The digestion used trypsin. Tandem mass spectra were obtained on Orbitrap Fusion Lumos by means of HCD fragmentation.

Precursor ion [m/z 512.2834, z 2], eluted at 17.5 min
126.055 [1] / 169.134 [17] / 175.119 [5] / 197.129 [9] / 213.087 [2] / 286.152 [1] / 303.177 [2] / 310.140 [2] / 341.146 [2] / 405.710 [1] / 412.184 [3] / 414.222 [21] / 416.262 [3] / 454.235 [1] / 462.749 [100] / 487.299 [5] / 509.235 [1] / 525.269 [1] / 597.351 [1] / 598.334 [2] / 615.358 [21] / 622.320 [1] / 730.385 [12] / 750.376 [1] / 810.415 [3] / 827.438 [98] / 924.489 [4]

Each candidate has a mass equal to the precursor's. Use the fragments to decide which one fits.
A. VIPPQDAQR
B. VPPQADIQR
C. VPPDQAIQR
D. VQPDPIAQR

Final answer: C, VPPDQAIQR.

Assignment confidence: 99%
Peak annotations:
y8^2: 462.75
y7: 827.44
y7^2: 414.22
y5: 615.36
a2: 169.13
y6: 730.39
b2: 197.13
y1: 175.12
y4: 487.30
y8: 924.49
int(PDQA): 412.18
y7-NH3: 810.42
y3: 416.26
int(PD): 213.09
int(PDQ): 341.15
int(PPD): 310.14
y5-NH3: 598.33
y2: 303.18
int(PPDQAI): 622.32
y2-NH3: 286.15
int(PDQAI): 525.27
y7-NH3^2: 405.71
y8-NH3^2: 454.24
int(PPDQA): 509.24